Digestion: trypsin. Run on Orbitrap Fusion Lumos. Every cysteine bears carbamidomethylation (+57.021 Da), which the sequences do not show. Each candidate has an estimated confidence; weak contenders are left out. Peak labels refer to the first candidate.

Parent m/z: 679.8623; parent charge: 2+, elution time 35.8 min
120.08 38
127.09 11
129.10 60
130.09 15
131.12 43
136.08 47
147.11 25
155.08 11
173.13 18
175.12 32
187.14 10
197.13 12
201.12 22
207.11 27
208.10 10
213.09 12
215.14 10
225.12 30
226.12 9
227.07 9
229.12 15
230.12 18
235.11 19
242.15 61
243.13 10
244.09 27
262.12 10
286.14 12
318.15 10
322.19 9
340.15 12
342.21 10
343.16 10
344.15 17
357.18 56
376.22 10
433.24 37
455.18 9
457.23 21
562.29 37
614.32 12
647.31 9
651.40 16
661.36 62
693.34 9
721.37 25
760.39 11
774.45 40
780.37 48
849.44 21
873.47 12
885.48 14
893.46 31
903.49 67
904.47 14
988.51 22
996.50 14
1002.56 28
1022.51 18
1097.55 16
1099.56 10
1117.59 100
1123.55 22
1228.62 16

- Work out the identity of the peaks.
  y1-H2O: 129.10
y1-NH3: 130.09
y1: 147.11
y2-NH3: 201.12
b2-NH3: 225.12
internal VE: 229.12
internal SAA: 230.12
b2: 242.15
internal QD: 244.09
internal VEG: 286.14
b3-NH3: 340.15
internal VEI: 342.21
internal QDV: 343.16
internal DVE: 344.15
b3: 357.18
y4: 376.22
y5: 433.24
internal DVEI: 457.23
y6: 562.29
y12-H2O++: 614.32
y7: 661.36
y8: 774.45
y9-H2O: 885.48
y9: 903.49
y10: 1002.56
y11-H2O: 1099.56
y11: 1117.59
y12-NH3: 1228.62

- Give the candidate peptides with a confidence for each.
  LQDVEIVEGSAAK
P(correct): 0.99